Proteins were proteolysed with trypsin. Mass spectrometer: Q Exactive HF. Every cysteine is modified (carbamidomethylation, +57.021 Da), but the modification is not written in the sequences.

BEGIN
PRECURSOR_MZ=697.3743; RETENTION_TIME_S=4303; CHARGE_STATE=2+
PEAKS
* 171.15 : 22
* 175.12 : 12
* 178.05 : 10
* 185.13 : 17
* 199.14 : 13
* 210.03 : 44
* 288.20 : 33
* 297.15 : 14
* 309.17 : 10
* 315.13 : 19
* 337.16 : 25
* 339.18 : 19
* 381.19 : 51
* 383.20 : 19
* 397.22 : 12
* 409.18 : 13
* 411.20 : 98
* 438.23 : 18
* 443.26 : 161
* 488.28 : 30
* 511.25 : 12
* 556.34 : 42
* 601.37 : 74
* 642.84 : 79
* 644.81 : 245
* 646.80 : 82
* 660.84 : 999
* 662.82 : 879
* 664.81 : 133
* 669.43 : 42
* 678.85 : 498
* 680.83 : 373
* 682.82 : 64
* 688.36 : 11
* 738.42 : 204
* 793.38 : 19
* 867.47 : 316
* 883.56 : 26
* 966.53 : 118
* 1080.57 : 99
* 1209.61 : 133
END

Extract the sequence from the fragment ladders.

A precursor at m/z 697.3743 with charge 2+ means a neutral mass of 1392.734 Da.

Stepping through the y ions from the C-terminus, beginning from water plus a proton (19.018):
y1 175.12: +156.10 = R
y2 288.20: +113.08 = L/I
y4 488.28: +200.08 = possibly A + E
y5 601.37: +113.09 = L/I
y6 738.42: +137.05 = H
y7 867.47: +129.05 = E
y8 966.53: +99.06 = V
y9 1080.57: +114.04 = N
y10 1209.61: +129.04 = E
The last y ion falls 184.13 short of MH+, which corresponds to possibly A + L/I

b series, read from the N-terminus, starting from a proton (1.007):
b2 185.13: +184.12 = possibly A + L/I
b? 793.38: +608.25 = an unresolved gap

Combined: [gap 184.12]ENVEHL[gap 200.08]LR. These steps give only the mass of each gap. L = Leu or Ile.

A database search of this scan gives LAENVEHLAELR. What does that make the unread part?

LA weighs 184.121, for the gap of 184.12.
AE weighs 200.080, for the gap of 200.08.
Peptide mass: 1392.736 Da (calculated).

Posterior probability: 0.99
Explained peaks: 175.12 -> y1, 185.13 -> b2, 288.20 -> y2, 315.13 -> int. AEN, 488.28 -> y4, 601.37 -> y5, 738.42 -> y6, 793.38 -> b7, 867.47 -> y7, 966.53 -> y8, 1080.57 -> y9, 1209.61 -> y10